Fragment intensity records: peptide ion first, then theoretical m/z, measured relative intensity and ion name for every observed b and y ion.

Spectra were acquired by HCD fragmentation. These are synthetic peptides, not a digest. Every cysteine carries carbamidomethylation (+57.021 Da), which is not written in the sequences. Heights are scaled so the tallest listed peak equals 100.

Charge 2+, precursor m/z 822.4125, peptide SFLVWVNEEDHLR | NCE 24
175.119	6	y1
235.108	37	b2
288.203	4	y2
348.192	90	b3
425.262	11	y3
447.260	41	b4
506.246	2	y8++
540.289	7	y4
599.286	37	y9++
633.340	20	b5
648.820	35	y10++
669.331	9	y5
705.362	29	y11++
732.408	11	b6
778.896	3	y12++
798.374	11	y6
912.417	64	y7
975.493	2	b8
1011.485	61	y8
1197.565	100	y9
1296.633	21	y10
1356.622	2	b11
1409.717	4	y11
1469.706	3	b12

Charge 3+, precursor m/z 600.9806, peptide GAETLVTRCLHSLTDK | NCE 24
129.066	25	b2
147.113	13	y1
258.108	14	b3
350.685	6	y6++
359.156	11	b4
363.187	2	y3
472.240	7	b5
494.748	2	b9++
563.304	15	y5
565.293	8	y9++
571.309	3	b6
615.817	32	y10++
619.819	14	b11++
665.351	86	y11++
700.362	17	y6
721.893	61	y12++
770.401	3	b14++
772.417	100	y13++
827.914	55	b15++
836.938	96	y14++
973.477	3	y8
1101.572	4	b10

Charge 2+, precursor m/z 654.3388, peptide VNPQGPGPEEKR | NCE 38
175.119	14	y1
214.119	18	b2
303.214	21	y2
311.171	2	b3
358.190	2	y6++
406.717	10	y7++
432.257	6	y3
435.227	12	y8++
496.251	2	b5
499.257	5	y9++
547.783	50	y10++
561.299	1	y4
604.805	3	y11++
658.352	11	y5
715.373	12	y6
812.426	48	y7
869.448	100	y8
997.506	12	y9
1094.559	33	y10

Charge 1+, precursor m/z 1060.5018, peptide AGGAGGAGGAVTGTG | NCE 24
314.146	2	b5
335.156	4	y4
371.167	5	b6
434.225	2	y5
442.204	8	b7
499.226	6	b8
505.262	2	y6
556.247	10	b9
562.283	3	y7
619.305	20	y8
627.284	47	b10
690.342	7	y9
726.353	100	b11
747.363	9	y10
804.385	17	y11
827.401	50	b12
875.422	3	y12
884.422	18	b13
932.443	11	y13
985.470	31	b14
989.465	2	y14

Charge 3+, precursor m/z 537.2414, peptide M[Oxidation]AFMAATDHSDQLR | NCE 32
175.119	21	y1
219.080	28	b2
288.203	20	y2
366.148	27	b3
378.193	21	y6++
416.262	11	y3
435.707	11	y7++
486.231	24	y8++
497.189	2	b4
521.749	44	y9++
531.289	13	y4
557.268	100	y10++
618.321	50	y5
622.788	60	y11++
696.322	39	y12++
731.841	15	y13++
755.379	31	y6
870.406	24	y7
971.454	30	y8
1042.491	21	y9
1113.528	25	y10
1244.569	2	y11

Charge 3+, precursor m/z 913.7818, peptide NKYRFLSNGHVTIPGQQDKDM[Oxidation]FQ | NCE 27
147.076	9	y1
243.145	2	b2
294.145	5	y2
605.264	22	y10++
609.312	52	b10++
658.847	52	b11++
684.302	6	y5
709.378	69	b5
765.912	75	b13++
799.329	5	y6
814.439	3	b14++
822.462	3	b6
927.388	3	y7
971.008	3	b17++
1023.537	3	b8
1080.558	8	b9
1112.468	6	y9
1150.083	3	b20++
1209.521	100	y10
1217.617	5	b10
1297.134	3	b22++
1322.604	6	y11
1423.652	14	y12
1522.721	3	y13
1530.818	11	b13

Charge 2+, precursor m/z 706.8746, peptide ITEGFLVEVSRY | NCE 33
182.081	7	y1
215.139	29	b2
338.182	7	y2
344.182	3	b3
401.203	10	b4
425.214	20	y3
524.283	27	y4
548.271	12	b5
653.325	83	y5
752.394	100	y6
865.478	93	y7
1012.546	29	y8
1069.568	71	y9
1198.610	59	y10
1299.658	20	y11

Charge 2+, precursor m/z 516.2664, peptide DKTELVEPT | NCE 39
120.066	56	y1
217.118	100	y2
244.129	11	b2
345.177	5	b3
346.161	12	y3
474.219	3	b4
587.304	10	b5
686.372	5	b6
815.415	6	b7

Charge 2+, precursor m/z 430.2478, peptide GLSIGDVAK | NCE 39
147.113	44	y1
171.113	47	b2
218.150	64	y2
258.145	19	b3
317.218	42	y3
371.229	2	b4
428.250	2	b5
432.245	11	y4
489.267	100	y5
543.277	3	b6
602.351	22	y6
642.346	2	b7
689.383	61	y7